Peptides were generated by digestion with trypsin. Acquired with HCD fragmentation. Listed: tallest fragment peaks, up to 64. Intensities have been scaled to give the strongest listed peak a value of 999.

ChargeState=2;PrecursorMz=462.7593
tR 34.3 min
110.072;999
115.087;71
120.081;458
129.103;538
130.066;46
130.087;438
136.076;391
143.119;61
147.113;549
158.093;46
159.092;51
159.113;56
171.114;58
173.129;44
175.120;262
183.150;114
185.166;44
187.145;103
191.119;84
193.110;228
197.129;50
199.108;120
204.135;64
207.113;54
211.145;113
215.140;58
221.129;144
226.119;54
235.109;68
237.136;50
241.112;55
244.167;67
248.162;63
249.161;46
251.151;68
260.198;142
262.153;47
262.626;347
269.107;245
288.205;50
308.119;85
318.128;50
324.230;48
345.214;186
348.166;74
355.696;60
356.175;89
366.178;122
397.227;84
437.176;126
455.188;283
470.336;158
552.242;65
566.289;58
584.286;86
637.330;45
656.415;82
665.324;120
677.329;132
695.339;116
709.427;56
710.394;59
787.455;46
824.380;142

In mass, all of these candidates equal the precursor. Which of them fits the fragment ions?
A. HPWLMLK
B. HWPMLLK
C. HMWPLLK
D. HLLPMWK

C
Ion types: b and y; matched: 4 for A, 5 for B, 9 for C and 3 for D.

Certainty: 99%
Interpreted peaks: 110.072 immonium H, 147.113 y1, 129.103 y1-H2O, 130.087 y1-NH3, 455.188 b3, 269.107 b2, 470.336 y4, 260.198 y2, 437.176 b3-H2O, 665.324 b5, 397.227 int(WPL), 656.415 y5, 552.242 b4, 241.112 a2, 159.092 immonium W, 324.230 int(PLL), 787.455 y6, 637.330 a5